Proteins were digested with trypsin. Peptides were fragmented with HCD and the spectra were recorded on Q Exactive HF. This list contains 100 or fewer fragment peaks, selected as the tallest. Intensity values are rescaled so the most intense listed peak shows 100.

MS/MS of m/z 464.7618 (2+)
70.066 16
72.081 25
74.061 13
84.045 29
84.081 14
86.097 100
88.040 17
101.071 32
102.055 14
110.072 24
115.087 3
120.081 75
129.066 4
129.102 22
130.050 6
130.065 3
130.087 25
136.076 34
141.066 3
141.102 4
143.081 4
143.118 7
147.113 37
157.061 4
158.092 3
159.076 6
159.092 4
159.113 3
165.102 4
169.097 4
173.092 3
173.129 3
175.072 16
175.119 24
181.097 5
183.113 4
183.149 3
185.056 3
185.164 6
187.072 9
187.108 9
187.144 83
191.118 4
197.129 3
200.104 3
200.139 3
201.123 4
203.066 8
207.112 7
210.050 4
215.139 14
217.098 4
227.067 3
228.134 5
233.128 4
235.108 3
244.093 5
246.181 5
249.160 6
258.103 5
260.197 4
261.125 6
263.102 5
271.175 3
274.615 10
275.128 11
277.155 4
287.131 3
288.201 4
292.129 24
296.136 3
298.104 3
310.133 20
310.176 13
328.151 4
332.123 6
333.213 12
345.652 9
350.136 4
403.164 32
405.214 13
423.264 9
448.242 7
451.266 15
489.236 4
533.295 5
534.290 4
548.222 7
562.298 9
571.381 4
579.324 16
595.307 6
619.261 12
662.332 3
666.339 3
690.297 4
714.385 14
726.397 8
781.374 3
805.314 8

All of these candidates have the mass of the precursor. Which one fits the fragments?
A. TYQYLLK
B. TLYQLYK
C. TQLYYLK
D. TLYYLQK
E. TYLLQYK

Select B (TLYQLYK).

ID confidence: 0.85
Interpreted peaks: 74.06 = a1, 84.05 = immonium Q-NH3, 84.08 = immonium K-NH3, 86.10 = immonium L/I, 101.07 = immonium Q, 129.10 = y1-H2O, 130.09 = y1-NH3, 136.08 = immonium Y, 147.11 = y1, 187.14 = a2, 197.13 = b2-H2O, 215.14 = b2, 310.18 = y2, 405.21 = LYQ internal, 423.26 = y3, 489.24 = b4-NH3, 534.29 = y4-NH3, 714.39 = y5
Probably co-isolated: HHASDAADAAQDAFDSVK, charge 4, m/z 464.71; its peaks: 246.18 = y2, 333.21 = y3, 448.24 = y4, 548.22 = b5, 595.31 = y5, 619.26 = b6, 690.30 = b7, 781.37 = y7